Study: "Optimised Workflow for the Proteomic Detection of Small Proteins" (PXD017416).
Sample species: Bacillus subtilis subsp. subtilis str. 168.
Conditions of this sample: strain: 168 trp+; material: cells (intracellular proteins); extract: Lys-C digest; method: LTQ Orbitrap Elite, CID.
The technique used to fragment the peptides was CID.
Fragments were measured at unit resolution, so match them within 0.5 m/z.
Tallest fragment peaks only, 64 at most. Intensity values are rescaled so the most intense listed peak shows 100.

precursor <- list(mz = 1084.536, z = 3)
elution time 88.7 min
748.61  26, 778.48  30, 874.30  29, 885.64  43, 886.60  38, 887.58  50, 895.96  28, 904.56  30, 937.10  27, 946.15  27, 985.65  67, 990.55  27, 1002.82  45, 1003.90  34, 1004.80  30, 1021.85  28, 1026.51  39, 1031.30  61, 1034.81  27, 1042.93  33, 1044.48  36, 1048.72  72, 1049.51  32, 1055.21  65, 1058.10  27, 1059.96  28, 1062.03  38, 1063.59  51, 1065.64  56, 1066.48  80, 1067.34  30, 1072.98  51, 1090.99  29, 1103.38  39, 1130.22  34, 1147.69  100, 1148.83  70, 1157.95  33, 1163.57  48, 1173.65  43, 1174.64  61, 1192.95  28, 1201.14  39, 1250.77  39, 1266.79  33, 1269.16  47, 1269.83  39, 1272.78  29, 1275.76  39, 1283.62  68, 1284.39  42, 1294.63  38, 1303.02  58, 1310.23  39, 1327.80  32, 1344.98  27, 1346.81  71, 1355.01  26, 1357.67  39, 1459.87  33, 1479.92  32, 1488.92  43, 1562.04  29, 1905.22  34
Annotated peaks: none
Top hit: none found
Measured neutral mass: 3250.586 Da